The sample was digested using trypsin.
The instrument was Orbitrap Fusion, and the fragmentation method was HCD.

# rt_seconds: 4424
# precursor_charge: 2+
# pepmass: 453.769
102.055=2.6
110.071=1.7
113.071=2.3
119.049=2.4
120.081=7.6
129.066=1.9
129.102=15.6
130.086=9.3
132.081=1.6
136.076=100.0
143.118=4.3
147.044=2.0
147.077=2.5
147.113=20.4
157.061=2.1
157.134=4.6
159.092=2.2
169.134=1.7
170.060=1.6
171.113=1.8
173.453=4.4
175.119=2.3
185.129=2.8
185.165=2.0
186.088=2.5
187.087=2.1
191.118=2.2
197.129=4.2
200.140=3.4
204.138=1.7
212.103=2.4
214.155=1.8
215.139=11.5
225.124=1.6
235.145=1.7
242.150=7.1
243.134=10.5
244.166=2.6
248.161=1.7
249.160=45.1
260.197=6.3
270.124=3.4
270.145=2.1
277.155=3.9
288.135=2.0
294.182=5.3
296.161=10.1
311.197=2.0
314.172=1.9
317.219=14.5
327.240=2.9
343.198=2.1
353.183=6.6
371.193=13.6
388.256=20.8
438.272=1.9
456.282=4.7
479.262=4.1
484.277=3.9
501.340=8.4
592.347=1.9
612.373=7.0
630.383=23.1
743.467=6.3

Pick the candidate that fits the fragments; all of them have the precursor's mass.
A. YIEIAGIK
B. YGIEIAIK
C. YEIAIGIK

Which one? A, YIEIAGIK.

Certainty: 0.99
Interpreted peaks: immonium E = 102.06, int AG = 129.07, y1-H2O = 129.10, y1-NH3 = 130.09, immonium Y = 136.08, int GI-CO = 143.12, y1 = 147.11, int IA-CO = 157.13, int GI = 171.11, int IA = 185.13, int IE-CO = 215.14, int IE-H2O = 225.12, int IAG = 242.15, int IE = 243.13, a2 = 249.16, y2 = 260.20, b2 = 277.16, int EIA-H2O = 296.16, int EIA = 314.17, y3 = 317.22, int EIAG = 371.19, y4 = 388.26, y5 = 501.34, y6-H2O = 612.37, y6 = 630.38, y7 = 743.47